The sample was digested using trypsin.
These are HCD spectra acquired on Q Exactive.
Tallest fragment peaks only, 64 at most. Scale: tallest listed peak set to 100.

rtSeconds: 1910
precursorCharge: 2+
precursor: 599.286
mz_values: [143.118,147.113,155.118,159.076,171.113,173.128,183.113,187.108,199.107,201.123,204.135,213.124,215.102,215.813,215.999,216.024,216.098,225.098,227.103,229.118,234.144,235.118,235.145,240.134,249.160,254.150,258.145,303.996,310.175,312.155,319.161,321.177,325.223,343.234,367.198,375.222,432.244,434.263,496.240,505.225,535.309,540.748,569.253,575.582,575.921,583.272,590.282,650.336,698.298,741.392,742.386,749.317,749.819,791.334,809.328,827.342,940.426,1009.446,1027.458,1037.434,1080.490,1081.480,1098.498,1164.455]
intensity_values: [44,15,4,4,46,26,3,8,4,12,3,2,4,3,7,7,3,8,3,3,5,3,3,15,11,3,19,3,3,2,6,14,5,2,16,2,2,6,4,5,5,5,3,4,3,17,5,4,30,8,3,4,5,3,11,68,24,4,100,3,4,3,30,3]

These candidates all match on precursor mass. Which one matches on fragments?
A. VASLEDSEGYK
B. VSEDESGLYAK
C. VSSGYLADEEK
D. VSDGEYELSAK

Option: A; peptide: VASLEDSEGYK. The b and y ion matches total 12 for A, 3 for B, 3 for C and 3 for D.

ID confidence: very strong, 99%
Peak annotations: [(147.113, "y1"), (310.175, "y2"), (367.198, "y3"), (496.240, "y4"), (583.272, "y5"), (698.298, "y6"), (827.342, "y7"), (940.426, "y8"), (1027.458, "y9"), (1098.498, "y10"), (171.113, "b2"), (258.145, "b3"), (809.328, "y7-H2O"), (1009.446, "y9-H2O"), (505.225, "y9-H2O++"), (1080.490, "y10-H2O"), (540.748, "y10-H2O++"), (240.134, "b3-H2O"), (143.118, "a2"), (590.282, "precursor-H2O++"), (159.076, "internal AS"), (173.128, "internal SL-CO"), (183.113, "internal SL-H2O"), (201.123, "internal SL")]